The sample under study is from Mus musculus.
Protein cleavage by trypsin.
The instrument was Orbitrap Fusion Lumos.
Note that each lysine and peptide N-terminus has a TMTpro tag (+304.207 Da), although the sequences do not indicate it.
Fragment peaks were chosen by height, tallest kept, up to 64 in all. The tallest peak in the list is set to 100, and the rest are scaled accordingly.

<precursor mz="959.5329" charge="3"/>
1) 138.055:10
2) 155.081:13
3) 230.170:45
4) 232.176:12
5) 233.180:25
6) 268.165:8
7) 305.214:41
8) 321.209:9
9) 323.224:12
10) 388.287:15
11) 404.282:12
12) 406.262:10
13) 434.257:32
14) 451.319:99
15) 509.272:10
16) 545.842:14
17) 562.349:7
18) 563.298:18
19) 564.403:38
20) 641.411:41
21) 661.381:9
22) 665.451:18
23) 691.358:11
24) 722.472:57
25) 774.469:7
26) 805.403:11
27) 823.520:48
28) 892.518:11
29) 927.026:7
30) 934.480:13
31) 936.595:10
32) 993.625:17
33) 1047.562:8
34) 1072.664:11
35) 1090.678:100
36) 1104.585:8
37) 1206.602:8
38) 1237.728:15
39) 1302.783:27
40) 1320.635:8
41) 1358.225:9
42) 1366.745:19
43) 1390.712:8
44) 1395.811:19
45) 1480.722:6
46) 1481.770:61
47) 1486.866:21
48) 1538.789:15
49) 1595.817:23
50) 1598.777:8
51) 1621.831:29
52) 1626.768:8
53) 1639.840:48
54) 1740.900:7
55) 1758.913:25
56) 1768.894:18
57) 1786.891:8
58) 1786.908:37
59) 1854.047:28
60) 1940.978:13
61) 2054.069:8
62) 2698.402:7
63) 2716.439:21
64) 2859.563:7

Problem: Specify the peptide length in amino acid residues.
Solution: 18 residues long.

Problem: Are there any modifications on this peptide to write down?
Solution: No modifications to list.

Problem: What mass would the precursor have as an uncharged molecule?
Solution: (m/z − 1.00728) × 3 = 2875.577 Da.

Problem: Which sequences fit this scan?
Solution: EEQNKEDGTFPGLTGTLK
Estimated probability: 99%
Runners-up: none close

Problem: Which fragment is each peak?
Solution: 155.08 internal PG, 268.17 internal PGL, 305.21 cleaved tag, 406.26 a1, 434.26 b1, 451.32 y1, 545.84 y8++, 562.35 internal KE, 563.30 b2, 564.40 y2, 661.38 y10-NH3++, 665.45 y3, 691.36 b3, 722.47 y4, 805.40 b4, 823.52 y5, 936.60 y6, 993.63 y7, 1072.66 y8-H2O, 1090.68 y8, 1366.75 b6, 1395.81 y11, 1481.77 b7, 1538.79 b8, 1621.83 b9-H2O, 1639.84 b9, 1758.91 a10, 1768.89 b10-H2O, 1786.91 b10, 1940.98 b12, 2054.07 b13